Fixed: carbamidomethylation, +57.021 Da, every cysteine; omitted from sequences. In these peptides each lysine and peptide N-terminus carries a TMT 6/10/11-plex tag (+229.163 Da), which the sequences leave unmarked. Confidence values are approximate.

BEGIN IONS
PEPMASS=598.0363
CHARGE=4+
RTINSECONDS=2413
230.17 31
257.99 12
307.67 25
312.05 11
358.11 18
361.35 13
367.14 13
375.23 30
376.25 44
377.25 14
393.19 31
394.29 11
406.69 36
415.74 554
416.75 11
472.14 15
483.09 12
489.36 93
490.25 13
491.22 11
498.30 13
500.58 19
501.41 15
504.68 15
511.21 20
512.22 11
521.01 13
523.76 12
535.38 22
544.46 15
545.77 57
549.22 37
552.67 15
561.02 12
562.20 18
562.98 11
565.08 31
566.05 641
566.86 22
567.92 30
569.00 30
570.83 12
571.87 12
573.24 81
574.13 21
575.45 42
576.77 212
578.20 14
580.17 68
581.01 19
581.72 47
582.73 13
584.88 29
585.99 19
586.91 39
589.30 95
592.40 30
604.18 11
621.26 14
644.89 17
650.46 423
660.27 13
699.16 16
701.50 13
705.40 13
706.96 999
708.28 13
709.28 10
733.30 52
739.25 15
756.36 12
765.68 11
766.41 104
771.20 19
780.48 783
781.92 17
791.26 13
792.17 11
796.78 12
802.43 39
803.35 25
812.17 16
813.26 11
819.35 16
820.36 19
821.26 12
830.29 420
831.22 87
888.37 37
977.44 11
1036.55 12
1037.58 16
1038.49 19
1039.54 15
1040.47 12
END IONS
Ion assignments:
573.24 → y4
733.30 → y5
830.29 → y6
415.74 → y6(2+)
489.36 → y7(2+)
545.77 → y8(2+)
888.37 → y14(2+)
307.67 → b3(2+)
535.38 → b7(2+)
650.46 → b9(2+)
706.96 → b10(2+)
780.48 → b11(2+)
574.13 → y4 M+1
831.22 → y6 M+1
Proposed peptide: RVEPQTEDDLFPCTCHR
Conf.: 99%
Modified residues: only the fixed ones | Monoisotopic mass: 2388.1154 Da | Precursor mass error: +0.3 ppm | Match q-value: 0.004 | Protein: Protein O-glucosyltransferase 2 (POGLUT2, Q6UW63) | Order not fixed by the main ion series: R1-E3, P4-E7, T14-R17

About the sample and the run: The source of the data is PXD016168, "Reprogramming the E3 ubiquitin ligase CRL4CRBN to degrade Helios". The biological material was derived from Homo sapiens. Conditions of this sample: run type: fraction series; strain: Jurkat; material: cells; health: T-cell acute lymphoblastic leukemia cell line; time: 4 hours; tmt channels: vehicle (DMSO) x3, ALV1 1 µM, ALV2 1 µM; fraction: 1. enzyme=trypsin. Instrument: Orbitrap Fusion Lumos (fragmentation by CID). Fragment masses are of low resolution, good to about 0.5 m/z.